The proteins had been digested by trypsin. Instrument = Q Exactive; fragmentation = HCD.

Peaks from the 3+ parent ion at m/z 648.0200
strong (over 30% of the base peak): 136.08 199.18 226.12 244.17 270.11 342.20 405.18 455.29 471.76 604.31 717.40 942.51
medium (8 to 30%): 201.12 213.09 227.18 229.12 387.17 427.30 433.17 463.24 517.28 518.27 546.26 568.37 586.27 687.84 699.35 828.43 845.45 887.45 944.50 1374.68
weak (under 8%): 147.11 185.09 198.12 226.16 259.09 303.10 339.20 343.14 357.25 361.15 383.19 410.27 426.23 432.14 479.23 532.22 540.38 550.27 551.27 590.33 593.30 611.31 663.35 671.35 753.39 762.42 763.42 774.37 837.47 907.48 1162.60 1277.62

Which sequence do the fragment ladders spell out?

Converting the precursor at m/z 648.0200 (3+) to neutral mass gives 1941.038 Da.

y series, read from the C-terminus, starting from water plus a proton (19.018):
y1 147.11: +128.09 = K
y2 244.17: +97.06 = P
y3 357.25: +113.08 = L/I
y4 517.28: +160.03 = C(+57.02)
y5 604.31: +87.03 = S
y6 717.40: +113.09 = L/I
y7 845.45: +128.05 = Q
y8 942.51: +97.06 = P
y10 1162.60: +220.09 = perhaps G + Y (order unknown)
y11 1277.62: +115.02 = D
y12 1374.68: +97.06 = P
From the last y ion to the intact peptide (MH+): 567.37 = a gap that this step does not resolve

b series, read from the N-terminus, beginning at a proton (1.007):
b2 227.18: +226.17 = a gap consistent with L/I + L/I
b3 342.20: +115.02 = D
b4 455.29: +113.09 = L/I
b5 568.37: +113.08 = L/I
b? 837.47: +269.10 = a gap that this step does not resolve

From b 837.47, y 1162.60 and the neutral mass: 57.02 = G
From b 837.47, y 942.51 and the neutral mass: 163.07 = Y

What the steps support is <226.17>DLLPDGYPQLSC(cam)LPK; they leave the rest open. Leu and Ile weigh the same, so both are written L.

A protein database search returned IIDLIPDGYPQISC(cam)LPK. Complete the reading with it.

II accounts for the 226.17 gap (calc. 226.168).
Peptide mass: 1941.028 Da (calculated).

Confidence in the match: secure
Labelled peaks: imm(Y) (136.08), y1 (147.11), PD-CO internal (185.09), PQ-CO internal (198.12), a2 (199.18), IS internal (201.12), PD internal (213.09), PQ internal (226.12), y2-H2O (226.16), b2 (227.18), ID internal (229.12), y2 (244.17), PDG internal (270.11), PQI internal (339.20), b3 (342.20), ISC(cam)-H2O internal (343.14), y3 (357.25), ISC(cam) internal (361.15), IPDG internal (383.19), PQIS internal (426.23), a4 (427.30), PDGY internal (433.17), b4 (455.29), y8-NH3++ (463.24), y8++ (471.76), y4 (517.28), a5 (540.38), b5 (568.37), PQISC(cam) internal (586.27), y5 (604.31), y12++ (687.84), PQISC(cam)L internal (699.35), y6 (717.40), y7-NH3 (828.43), b8 (837.47), y7 (845.45), y8 (942.51), y10 (1162.60), y11 (1277.62), y12 (1374.68)